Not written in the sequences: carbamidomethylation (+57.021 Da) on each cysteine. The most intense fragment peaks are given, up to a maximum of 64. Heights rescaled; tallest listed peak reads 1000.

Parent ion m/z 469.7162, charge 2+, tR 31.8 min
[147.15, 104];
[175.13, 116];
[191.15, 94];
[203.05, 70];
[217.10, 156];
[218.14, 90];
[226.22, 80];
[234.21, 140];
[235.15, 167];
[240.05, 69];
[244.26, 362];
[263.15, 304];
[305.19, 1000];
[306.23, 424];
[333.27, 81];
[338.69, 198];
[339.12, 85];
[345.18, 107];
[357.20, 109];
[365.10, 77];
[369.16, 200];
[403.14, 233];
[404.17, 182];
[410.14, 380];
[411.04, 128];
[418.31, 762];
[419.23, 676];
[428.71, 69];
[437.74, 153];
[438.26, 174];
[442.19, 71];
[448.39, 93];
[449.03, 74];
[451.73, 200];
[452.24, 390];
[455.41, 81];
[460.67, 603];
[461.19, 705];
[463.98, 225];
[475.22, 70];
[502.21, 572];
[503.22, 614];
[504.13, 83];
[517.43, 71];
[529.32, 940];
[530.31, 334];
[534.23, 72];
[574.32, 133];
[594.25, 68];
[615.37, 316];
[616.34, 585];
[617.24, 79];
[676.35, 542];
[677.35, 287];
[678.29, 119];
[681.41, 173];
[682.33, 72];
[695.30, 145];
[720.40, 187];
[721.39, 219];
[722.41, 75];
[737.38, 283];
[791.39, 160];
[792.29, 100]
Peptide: FDM[+15.9949]PSTPK [99%]
Calculated monoisotopic mass: 937.4215 Da; Precursor error: -3.9 ppm; Matched intensity: 32%; Bonds covered: 6 of 7; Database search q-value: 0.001; Neutral mass: 937.418 Da; Stretches of unproven order: P4-S5
Identified fragments:
  147.15 y1
  244.26 y2
  345.18 y3
  529.32 y5
  676.35 y6
  338.69 y6 2+
  791.39 y7
  263.15 b2
  410.14 b3
  594.25 b5
  695.30 b6
  226.22 y2-H2O
  235.15 a2
  460.67 precursor-H2O 2+
  411.04 b3 13C
  530.31 y5 13C
  677.35 y6 13C

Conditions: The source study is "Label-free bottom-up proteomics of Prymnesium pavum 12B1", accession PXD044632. The sample was obtained from Prymnesium parvum. Conditions of this sample: strain: 12B1; material: lyophilized cell pellet; extract: tryptic peptides (urea/SDS lysate). Proteins were proteolysed with trypsin. Mass spectrometer Orbitrap Fusion, fragmentation CID. Expect fragment mass errors of up to 0.5 m/z.